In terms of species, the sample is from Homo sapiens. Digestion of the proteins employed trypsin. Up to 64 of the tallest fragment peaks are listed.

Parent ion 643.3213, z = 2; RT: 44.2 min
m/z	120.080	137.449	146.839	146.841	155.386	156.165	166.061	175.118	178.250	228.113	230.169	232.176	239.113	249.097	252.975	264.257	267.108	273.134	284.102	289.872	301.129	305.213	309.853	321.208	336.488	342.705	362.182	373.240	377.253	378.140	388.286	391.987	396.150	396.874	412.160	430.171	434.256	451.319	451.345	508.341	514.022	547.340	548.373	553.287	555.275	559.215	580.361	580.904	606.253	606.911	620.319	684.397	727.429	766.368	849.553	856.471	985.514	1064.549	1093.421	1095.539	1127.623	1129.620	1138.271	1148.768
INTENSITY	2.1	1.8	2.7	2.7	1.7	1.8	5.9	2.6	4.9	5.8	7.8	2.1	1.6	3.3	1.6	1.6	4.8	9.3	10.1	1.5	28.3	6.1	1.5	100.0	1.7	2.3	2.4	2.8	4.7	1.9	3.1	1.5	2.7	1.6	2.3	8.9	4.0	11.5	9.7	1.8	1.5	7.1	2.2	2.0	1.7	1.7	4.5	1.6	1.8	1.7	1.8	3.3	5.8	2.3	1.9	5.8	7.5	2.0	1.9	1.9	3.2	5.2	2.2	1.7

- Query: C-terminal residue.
  Lysine (K)

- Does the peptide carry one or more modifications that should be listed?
  Yes, report a TMTpro tag on K7.

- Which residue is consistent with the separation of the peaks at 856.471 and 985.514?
  Measured gap 129.043 versus residue mass 129.043: a match to glutamate (E).

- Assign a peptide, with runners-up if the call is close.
  1. YHEEFEK[TMTpro] - 0.98

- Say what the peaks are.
  451.319 y1 +K[TMTpro]
580.361 y2 +E
727.429 y3 +F
856.471 y4 +E
985.514 y5 +E
301.129 b2 +YH
430.171 b3 +E
559.215 b4 +E
412.160 b3-H2O
273.134 a2
378.140 internal HEE-H2O
396.150 internal HEE
120.080 Imm-F
305.213 whole tag